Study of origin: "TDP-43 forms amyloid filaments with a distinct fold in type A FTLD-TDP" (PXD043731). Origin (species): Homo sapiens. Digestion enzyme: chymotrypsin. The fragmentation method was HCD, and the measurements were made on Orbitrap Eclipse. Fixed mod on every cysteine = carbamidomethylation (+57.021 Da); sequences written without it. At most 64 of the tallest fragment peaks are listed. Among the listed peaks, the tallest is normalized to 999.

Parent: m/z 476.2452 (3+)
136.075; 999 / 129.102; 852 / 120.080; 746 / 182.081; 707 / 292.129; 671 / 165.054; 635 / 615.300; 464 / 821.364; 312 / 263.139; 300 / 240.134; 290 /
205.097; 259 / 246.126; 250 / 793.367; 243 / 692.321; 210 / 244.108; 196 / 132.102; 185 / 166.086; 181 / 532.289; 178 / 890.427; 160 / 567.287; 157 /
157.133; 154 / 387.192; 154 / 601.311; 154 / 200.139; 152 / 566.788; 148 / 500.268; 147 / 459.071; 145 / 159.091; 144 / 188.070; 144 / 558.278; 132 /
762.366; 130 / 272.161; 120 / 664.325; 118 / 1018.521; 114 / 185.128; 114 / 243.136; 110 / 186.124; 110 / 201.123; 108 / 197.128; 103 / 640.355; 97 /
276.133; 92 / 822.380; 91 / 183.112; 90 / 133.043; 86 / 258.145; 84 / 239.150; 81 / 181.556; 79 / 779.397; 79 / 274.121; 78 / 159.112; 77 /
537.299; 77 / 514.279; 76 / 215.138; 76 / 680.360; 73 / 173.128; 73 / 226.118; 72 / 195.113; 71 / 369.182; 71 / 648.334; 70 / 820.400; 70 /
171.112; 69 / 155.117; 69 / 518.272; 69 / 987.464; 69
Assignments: 182.081 (y1 +Y), 537.299 (y4 +KNI), 258.145 (b2 +KE), 387.192 (b3 +E), 500.268 (b4 +L), 615.300 (b5 +D), 762.366 (b6 +F), 890.427 (b7 +Q), 1018.521 (b8 +K), 566.788 (b9^2 +N), 648.334 (y5-NH3), 240.134 (b2-H2O), 369.182 (b3-H2O), 558.278 (b9-NH3^2), 518.272 (int(FQKN)), 120.080 (Imm-F), 136.075 (Imm-Y), 567.287 (b9^2 13C)
Proposed peptides:
1) KEELDFQKNIY	99%
Elemental formula: C65H99N15O21 | Calculated monoisotopic mass: 1425.7140 Da | Intensity explained: 38% | Species: Homo sapiens | Measured neutral mass: 1425.714 Da | Peptide ends: one end was not made by the enzyme | Order not shown by the fragments: K1-E2